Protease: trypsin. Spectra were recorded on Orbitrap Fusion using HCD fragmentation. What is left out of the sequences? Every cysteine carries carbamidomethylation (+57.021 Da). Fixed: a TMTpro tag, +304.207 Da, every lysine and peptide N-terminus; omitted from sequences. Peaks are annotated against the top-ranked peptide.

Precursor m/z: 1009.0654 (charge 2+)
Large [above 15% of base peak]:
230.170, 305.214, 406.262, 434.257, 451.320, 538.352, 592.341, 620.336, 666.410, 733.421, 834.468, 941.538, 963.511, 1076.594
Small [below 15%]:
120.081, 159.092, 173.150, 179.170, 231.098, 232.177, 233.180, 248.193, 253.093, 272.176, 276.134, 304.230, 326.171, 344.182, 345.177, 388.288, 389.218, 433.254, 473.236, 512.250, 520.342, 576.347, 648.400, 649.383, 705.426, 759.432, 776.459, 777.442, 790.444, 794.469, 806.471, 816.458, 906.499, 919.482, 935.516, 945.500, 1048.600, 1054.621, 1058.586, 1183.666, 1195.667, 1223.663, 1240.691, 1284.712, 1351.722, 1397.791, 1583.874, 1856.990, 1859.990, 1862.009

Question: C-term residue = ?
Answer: Lysine, written K.

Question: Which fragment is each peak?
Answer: y1 at 451.320 | y2 at 538.352 | y3 at 666.410 | y4 at 794.469 | y5 at 941.538 | y6 at 1054.621 | y7 at 1183.666 | y7++ at 592.341 | y8 at 1284.712 | y9 at 1397.791 | y10 at 1583.874 | b1 at 434.257 | b2 at 620.336 | b3 at 733.421 | b4 at 834.468 | b5 at 963.511 | b6 at 1076.594 | b7 at 1223.663 | b8 at 1351.722 | y2-H2O at 520.342 | y3-H2O at 648.400 | y3-NH3 at 649.383 | y4-H2O at 776.459 | y4-NH3 at 777.442 | b4-H2O at 816.458 | b5-H2O at 945.500 | b6-H2O at 1058.586 | a1 at 406.262 | a3 at 705.426 | a4 at 806.471 | a5 at 935.516 | a6 at 1048.600 | a7 at 1195.667 | int TE at 231.098 | int FQ at 276.134 | int LTE-H2O at 326.171 | int LTE at 344.182 | int LFQ at 389.218 | imm(F) at 120.081 | imm(W) at 159.092 | tag ion at 305.214

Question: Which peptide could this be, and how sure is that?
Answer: EWLTELFQQSK - very strong

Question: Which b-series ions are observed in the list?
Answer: b1, b2, b3, b4, b5, b6, b7 and b8.